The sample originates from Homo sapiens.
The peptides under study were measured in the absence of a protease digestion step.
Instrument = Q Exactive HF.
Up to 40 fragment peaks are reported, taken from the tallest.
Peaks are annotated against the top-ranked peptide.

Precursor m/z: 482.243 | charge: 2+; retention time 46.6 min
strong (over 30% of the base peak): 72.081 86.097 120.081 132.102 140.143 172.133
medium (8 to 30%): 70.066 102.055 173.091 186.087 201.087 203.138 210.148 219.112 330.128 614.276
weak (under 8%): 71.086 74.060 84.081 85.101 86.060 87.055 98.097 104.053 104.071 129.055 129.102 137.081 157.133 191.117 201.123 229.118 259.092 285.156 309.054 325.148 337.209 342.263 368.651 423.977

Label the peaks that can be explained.
132.102 y1
203.138 y2
201.087 b2
330.128 b3
614.276 b6
173.091 a2
186.087 internal NA
191.117 internal AF-CO
201.123 internal EV-CO
219.112 internal AF
229.118 internal EV
259.092 internal EE
285.156 internal VNA
72.081 V immonium
86.097 L/I immonium
87.055 N immonium
102.055 E immonium
120.081 F immonium

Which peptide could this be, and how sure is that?
AEEVNAFAL
Confidence: 98%
Runners-up: none found